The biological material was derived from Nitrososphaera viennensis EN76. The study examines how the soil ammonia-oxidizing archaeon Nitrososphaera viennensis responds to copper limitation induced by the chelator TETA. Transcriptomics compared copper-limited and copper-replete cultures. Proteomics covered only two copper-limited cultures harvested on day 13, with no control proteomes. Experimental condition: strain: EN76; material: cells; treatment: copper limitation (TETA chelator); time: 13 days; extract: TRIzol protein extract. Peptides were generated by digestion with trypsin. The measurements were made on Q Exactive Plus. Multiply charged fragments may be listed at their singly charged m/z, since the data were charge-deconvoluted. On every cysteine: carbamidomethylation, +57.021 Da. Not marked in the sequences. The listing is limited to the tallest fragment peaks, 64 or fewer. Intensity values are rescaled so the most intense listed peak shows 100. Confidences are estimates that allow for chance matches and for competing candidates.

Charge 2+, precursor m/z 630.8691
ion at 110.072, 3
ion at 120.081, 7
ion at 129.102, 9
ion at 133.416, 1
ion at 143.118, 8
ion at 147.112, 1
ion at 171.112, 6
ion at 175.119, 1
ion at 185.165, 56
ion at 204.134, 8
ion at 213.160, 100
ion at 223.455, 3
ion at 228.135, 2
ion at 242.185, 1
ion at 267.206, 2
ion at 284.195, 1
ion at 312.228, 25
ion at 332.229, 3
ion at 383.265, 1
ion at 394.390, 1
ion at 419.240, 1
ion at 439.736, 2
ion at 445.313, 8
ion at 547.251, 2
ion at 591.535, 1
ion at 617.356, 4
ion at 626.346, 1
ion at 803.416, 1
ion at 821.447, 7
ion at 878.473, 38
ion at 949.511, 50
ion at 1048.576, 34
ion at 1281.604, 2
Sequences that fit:
* VLVAGGFGDLKGK (very strong, 99%)
Observed mass: 1259.724 Da
Order taken from the database: V1-L2, G6-F7, G8-D9
What each peak is: Imm-F 120.081, y(1)-H2O 129.102, internal VA-CO 143.118, y(1) 147.112, internal VA 171.112, a(2) 185.165, y(2) 204.134, b(2) 213.160, internal VAG 228.135, internal LK 242.185, internal LVA 284.195, b(3) 312.228, y(3) 332.229, b(4) 383.265, y(9) 2+ 439.736, y(4) 445.313, y(6) 617.356, y(8) 821.447, y(9) 878.473, y(10) 949.511, y(11) 1048.576